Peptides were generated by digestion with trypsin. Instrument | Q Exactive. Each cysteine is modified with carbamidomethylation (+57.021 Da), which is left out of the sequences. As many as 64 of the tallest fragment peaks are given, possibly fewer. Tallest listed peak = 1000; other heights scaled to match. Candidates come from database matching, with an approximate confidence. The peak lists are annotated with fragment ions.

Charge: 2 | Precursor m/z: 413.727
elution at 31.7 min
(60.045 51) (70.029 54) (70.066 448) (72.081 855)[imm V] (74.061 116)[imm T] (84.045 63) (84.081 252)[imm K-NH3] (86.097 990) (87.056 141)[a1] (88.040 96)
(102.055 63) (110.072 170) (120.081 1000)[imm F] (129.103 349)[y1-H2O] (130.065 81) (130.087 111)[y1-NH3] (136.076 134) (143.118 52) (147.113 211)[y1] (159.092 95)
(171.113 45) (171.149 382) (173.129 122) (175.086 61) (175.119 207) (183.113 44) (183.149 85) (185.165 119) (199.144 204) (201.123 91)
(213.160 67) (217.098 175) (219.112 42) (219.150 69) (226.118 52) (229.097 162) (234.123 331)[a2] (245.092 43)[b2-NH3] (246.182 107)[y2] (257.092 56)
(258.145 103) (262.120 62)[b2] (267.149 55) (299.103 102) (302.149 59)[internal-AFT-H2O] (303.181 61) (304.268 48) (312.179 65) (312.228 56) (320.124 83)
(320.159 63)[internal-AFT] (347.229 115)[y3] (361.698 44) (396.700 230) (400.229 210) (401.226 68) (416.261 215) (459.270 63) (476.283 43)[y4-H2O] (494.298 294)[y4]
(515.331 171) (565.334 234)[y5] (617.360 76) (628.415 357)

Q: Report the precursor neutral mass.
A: 825.439 Da, the result of (m/z minus 1.00728) times 2.

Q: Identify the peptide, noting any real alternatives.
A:
1. NFAFTVK [confident, 98%]

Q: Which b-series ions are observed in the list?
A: b2.

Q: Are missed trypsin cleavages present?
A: It has none.